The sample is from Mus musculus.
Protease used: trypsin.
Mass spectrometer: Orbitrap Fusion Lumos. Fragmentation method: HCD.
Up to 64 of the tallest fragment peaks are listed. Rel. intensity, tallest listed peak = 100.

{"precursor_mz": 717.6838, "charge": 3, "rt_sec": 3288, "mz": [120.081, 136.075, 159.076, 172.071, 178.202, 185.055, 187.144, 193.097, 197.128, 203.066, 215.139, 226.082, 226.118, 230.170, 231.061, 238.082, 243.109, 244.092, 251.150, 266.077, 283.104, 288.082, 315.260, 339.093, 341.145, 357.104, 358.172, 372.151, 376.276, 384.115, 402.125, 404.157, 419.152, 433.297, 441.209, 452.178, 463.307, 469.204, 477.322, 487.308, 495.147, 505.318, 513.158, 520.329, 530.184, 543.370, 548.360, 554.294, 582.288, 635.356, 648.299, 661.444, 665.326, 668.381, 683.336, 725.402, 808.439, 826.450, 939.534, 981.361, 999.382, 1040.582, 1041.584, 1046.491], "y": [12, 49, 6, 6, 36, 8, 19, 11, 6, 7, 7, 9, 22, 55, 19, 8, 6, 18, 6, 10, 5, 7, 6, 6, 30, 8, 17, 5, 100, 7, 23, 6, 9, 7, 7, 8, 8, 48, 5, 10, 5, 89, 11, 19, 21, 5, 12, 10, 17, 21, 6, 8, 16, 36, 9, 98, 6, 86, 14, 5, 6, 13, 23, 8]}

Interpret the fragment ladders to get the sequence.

Given a precursor m/z of 717.6838 and a charge of 3+, the neutral mass equals 2150.030 Da.

Stepping through the y ions from the C-terminus, beginning from water plus a proton (19.018):
y1 376.276: +357.258 = K(+229.16)
y2 505.318: +129.042 = E
y3 668.381: +163.063 = Y
y4 725.402: +57.021 = G
y5 826.450: +101.048 = T
y6 939.534: +113.084 = L/I
y7 1040.582: +101.048 = T
MH+ minus the last y ion: 1110.45 = unidentified residues

b ions in order from the N-terminus, measured from a proton (1.007):
b2 231.061: +230.054 = perhaps D + D
b3 288.082: +57.021 = G
b4 402.125: +114.043 = N
b5 530.184: +128.059 = Q

Given the precursor mass, the b ion at 530.184 and the y ion at 1040.582 break bonds that are 581.28 apart: unidentified residues

Reading, N- to C-terminus: [230.054 Da]GNQ[581.28 Da]TLTGYEK[+229.1629] (unresolved stretches are given as masses). Leu and Ile weigh the same, so both are written L.

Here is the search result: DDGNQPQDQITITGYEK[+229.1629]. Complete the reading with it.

230.054 = DD (calculated 230.054)
581.28 = PQDQI (calculated 581.281)
Calculated mass 2150.033 Da; observed 2150.030 Da.

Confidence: secure
Ions assigned:
136.075 → immonium Y
159.076 → int TG
172.071 → int GN
187.144 → int IT-28
197.128 → int IT-18
203.066 → a2
215.139 → int IT
226.118 → int QP
230.170 → whole tag
231.061 → b2
243.109 → int NQ
244.092 → int QD
288.082 → b3
341.145 → int PQD
372.151 → int QDQ
376.276 → y1
384.115 → b4-18
402.125 → b4
469.204 → int QPQD
487.308 → y2-18
505.318 → y2
513.158 → b5-17
530.184 → b5
582.288 → int PQDQI
668.381 → y3
683.336 → int PQDQIT
725.402 → y4
808.439 → y5-18
826.450 → y5
939.534 → y6
981.361 → b9-17
1040.582 → y7